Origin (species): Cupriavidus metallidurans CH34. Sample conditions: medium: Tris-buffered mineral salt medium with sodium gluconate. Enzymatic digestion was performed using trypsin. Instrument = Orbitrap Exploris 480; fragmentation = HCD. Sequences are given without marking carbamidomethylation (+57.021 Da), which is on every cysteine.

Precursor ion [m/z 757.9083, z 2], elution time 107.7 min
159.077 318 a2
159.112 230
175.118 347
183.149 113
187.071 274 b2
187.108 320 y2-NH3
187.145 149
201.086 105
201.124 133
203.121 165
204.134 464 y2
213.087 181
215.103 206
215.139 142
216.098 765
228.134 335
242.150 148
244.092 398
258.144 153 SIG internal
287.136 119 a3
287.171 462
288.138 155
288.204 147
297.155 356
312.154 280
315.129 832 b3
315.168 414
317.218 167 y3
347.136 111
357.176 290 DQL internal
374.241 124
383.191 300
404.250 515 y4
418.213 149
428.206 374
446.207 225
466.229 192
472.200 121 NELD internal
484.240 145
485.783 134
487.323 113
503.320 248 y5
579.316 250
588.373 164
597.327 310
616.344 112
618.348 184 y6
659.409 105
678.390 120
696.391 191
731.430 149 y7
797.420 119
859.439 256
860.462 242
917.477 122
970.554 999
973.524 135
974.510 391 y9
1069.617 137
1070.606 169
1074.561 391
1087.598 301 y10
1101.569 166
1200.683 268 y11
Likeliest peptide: ADQLLNELDVSIGK (99%)
Precursor mass error: +2.2 ppm
Backbone bonds with an ion: 10 of 13
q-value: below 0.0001
Organism: Cupriavidus metallidurans
Neutral mass: 1513.802 Da
Order not shown by the fragments: A1-D2, N6-E7, G13-K14
Likely interfering peptide: SAGVMVPDVATLVQK (2+), giving b3 216.098, b4 315.168, y3 374.241, b5 446.207, y4 487.323, y5 588.373, y6 659.409, y9 970.554, y10 1069.617